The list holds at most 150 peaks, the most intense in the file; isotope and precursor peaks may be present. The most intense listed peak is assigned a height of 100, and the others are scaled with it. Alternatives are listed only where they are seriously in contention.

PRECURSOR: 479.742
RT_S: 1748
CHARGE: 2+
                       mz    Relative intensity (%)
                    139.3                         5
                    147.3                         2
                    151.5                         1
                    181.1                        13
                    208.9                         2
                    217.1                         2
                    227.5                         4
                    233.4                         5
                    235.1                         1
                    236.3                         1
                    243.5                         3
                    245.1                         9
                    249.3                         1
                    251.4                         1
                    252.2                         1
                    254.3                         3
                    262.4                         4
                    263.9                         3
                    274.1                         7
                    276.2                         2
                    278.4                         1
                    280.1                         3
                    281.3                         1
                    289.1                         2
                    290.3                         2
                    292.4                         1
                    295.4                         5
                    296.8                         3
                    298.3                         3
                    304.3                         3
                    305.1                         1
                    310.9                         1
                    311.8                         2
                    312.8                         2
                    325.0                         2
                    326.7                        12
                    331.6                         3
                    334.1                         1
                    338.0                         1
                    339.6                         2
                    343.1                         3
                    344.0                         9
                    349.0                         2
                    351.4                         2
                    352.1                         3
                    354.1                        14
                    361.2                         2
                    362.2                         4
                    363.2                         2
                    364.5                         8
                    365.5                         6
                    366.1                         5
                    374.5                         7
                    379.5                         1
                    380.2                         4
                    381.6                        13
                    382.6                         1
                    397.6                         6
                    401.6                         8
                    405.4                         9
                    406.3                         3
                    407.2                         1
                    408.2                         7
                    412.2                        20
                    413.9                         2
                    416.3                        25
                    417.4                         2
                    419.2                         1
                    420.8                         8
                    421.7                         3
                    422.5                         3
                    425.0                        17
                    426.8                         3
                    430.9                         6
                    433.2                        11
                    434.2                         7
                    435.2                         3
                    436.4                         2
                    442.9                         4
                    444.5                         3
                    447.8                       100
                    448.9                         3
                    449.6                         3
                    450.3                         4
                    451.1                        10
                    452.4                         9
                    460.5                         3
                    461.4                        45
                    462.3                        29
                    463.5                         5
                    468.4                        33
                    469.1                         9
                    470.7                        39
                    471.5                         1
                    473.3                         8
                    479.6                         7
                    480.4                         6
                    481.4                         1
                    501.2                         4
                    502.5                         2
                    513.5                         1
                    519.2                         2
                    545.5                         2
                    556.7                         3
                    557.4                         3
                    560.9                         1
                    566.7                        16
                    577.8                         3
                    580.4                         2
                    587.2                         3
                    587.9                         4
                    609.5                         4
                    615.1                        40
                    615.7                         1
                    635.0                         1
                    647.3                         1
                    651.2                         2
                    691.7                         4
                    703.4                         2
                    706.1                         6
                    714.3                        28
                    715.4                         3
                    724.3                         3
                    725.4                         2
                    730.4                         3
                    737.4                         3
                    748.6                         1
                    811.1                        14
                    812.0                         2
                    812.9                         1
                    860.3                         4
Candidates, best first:
1) M[+15.9949]PVFSFSK: 0.99
Modified residues: oxidation on M1
Elemental formula: C45H67N9O12S
Calculated mass: 957.4630 Da
Backbone bonds with an ion: 4 of 7
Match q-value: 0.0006
Source protein: carbamoyl-phosphate synthase (glutamine-hydrolyzing) (C8U37_1349, A0A2T5I7R2)
Measured neutral mass: 957.469 Da
Order not fixed by the main ion series: S5-K8
Peak assignments: 245.1 is b(2); 344.0 is b(3); 451.1 is y(4)-NH3; 468.4 is y(4); 470.7 is p-H2O^2; 615.1 is y(5); 714.3 is y(6); 715.4 is y(6)+i; 811.1 is y(7); 812.0 is y(7)+i

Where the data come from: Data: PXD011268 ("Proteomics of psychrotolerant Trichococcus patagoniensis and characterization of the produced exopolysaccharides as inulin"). Sample: Trichococcus patagoniensis. Sample details: strain: DSM 18806T; material: cells; treatment: growth at 30 °C; extract: French press lysate, in-gel tryptic digest; fraction: gel slice d. enzyme=trypsin. Acquisition: CID on LTQ Orbitrap. Fragment tolerance: 0.5 m/z.